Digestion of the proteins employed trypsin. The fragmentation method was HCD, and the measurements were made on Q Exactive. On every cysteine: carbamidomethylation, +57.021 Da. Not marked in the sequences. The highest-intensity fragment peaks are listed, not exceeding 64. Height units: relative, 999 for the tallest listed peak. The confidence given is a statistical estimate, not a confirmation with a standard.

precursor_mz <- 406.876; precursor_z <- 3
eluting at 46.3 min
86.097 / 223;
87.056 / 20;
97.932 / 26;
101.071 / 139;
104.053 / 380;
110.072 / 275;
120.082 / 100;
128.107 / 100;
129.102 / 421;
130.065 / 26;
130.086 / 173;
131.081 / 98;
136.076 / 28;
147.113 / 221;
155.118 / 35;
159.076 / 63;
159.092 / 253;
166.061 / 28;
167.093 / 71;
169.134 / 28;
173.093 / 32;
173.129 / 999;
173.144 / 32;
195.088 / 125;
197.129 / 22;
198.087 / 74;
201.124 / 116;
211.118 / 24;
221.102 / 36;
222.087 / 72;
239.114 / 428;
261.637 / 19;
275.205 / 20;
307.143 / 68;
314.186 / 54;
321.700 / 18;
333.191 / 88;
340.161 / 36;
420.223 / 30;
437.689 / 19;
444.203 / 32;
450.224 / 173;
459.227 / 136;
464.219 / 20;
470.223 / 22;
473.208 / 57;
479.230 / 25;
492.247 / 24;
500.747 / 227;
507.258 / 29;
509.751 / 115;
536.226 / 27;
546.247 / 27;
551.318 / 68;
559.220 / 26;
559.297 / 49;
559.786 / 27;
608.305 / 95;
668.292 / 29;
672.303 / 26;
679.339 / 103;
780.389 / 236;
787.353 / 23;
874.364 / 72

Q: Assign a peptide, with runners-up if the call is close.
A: TVTHTATSSWK - near certain, 99%

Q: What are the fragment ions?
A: 110.072 imm. H, 129.102 y(1)-H2O, 130.086 y(1)-NH3, 147.113 y(1), 159.092 imm. W, 173.093 TA internal, 173.129 a(2), 201.124 b(2), 211.118 TH-CO internal, 221.102 TH-H2O internal, 239.114 TH internal, 261.637 b(5)-H2O 2+, 333.191 y(2), 340.161 THT internal, 420.223 y(3), 450.224 y(8)-H2O 2+, 459.227 y(8) 2+, 500.747 y(9)-H2O 2+, 507.258 y(4), 509.751 y(9) 2+, 608.305 y(5), 679.339 y(6), 780.389 y(7)

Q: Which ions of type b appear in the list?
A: b2.

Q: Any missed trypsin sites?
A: No site was missed.

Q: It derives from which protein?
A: Aerolysin-like C-terminal domain-containing protein (NEMVEDRAFT_v1g244996, A7SFW2), residues 312 to 322.

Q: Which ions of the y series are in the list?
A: y1, y2, y3, y4, y5, y6, y7, y8 and y9.